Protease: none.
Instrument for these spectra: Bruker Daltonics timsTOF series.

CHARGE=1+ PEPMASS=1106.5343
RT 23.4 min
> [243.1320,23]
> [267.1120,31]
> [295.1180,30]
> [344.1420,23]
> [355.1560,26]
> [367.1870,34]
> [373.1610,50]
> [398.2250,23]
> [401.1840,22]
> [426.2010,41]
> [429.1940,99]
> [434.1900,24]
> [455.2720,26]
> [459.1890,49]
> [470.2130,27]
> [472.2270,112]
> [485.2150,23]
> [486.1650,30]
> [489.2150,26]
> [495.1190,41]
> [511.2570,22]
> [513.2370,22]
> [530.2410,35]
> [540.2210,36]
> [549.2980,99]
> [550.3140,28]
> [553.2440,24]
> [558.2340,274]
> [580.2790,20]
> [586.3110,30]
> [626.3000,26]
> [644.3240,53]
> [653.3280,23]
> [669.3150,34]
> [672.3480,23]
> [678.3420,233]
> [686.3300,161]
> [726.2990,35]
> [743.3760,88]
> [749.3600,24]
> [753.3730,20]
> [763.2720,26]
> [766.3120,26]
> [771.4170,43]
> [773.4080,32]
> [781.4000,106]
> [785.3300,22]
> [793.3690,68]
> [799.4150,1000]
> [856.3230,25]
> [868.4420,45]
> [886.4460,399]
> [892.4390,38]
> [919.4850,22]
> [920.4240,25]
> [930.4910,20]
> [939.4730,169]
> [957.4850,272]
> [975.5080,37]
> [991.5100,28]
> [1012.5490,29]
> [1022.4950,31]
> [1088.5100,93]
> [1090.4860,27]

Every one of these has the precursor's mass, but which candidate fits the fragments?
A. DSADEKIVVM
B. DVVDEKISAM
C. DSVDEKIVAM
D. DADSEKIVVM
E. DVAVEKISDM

Best fit: B

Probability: 0.99
Annotated peaks:
ion	m/z
y5	549.2980
y6	678.3420
y7	793.3690
y8	892.4390
y9	991.5100
b4	429.1940
b5	558.2340
b6	686.3300
b7	799.4150
b8	886.4460
b9	957.4850
b5-H2O	540.2210
b7-H2O	781.4000
b8-H2O	868.4420
b9-H2O	939.4730
a5	530.2410
a7	771.4170
precursor-H2O	1088.5100
internal VDE	344.1420